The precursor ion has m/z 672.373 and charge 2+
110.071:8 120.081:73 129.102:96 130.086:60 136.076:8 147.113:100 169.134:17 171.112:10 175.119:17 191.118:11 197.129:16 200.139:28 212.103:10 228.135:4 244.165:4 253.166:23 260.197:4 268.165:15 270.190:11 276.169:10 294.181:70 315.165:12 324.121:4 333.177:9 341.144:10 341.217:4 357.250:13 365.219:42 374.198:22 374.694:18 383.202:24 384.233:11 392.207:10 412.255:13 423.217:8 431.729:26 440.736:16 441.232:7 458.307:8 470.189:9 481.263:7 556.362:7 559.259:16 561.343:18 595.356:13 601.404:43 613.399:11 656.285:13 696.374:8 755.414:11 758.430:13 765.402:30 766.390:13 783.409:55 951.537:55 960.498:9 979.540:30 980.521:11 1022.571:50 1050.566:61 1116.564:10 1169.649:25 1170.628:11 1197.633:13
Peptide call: IRNPNTSPVAFK
Match confidence: 99%
PTMs: none; Chemical formula: C60H98N18O17; Explained intensity: 72%; Backbone bonds with an ion: 8 of 11; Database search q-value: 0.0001; Protein: MSP domain-containing protein (NCU08956, Q1K6L0); Taxon: Neurospora crassa; Neutral mass: 1342.731 Da
Ion assignments:
110.071 8 ?
120.081 73 immonium F
129.102 96 y1-H2O
130.086 60 y1-NH3
136.076 8 ?
147.113 100 y1
169.134 17 PV-CO internal
171.112 10 VA internal
175.119 17 ?
191.118 11 ?
197.129 16 PV internal
200.139 28 ?
212.103 10 NP internal
228.135 4 ?
244.165 4 ?
253.166 23 b2-NH3
260.197 4 ?
268.165 15 PVA internal
270.190 11 b2
276.169 10 y2-H2O
294.181 70 y2
315.165 12 ?
324.121 4 ?
333.177 9 ?
341.144 10 ?
341.217 4 ?
357.250 13 ?
365.219 42 y3
374.198 22 ?
374.694 18 ?
383.202 24 b7-H2O²⁺
384.233 11 b3
392.207 10 b7²⁺
412.255 13 ?
423.217 8 ?
431.729 26 b8-H2O²⁺
440.736 16 b8²⁺
441.232 7 ?
458.307 8 ?
470.189 9 ?
481.263 7 b9-H2O²⁺
556.362 7 ?
559.259 16 ?
561.343 18 y5
595.356 13 ?
601.404 43 ?
613.399 11 ?
656.285 13 ?
696.374 8 b6
755.414 11 a7
758.430 13 ?
765.402 30 b7-H2O
766.390 13 b7-NH3
783.409 55 b7
951.537 55 a9
960.498 9 y9
979.540 30 b9
980.521 11 ?
1022.571 50 a10
1050.566 61 b10
1116.564 10 ?
1169.649 25 ?
1170.628 11 ?
1197.633 13 b11

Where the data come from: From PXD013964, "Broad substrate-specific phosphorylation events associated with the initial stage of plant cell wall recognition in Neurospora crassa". The sample originates from Neurospora crassa. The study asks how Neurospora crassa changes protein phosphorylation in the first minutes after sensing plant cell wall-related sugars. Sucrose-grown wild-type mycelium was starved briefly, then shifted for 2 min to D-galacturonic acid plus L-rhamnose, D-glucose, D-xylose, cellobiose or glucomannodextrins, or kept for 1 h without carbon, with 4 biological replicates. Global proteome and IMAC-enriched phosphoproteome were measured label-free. Sample conditions: strain: FGSC 2489; genotype: wild type; medium: Vogel's salts, pre-grown on 2% sucrose; treatment: glucomannodextrins; dose: 2 mM; time: 2 minute. Enzyme: trypsin. Mass spectrometer: Q Exactive.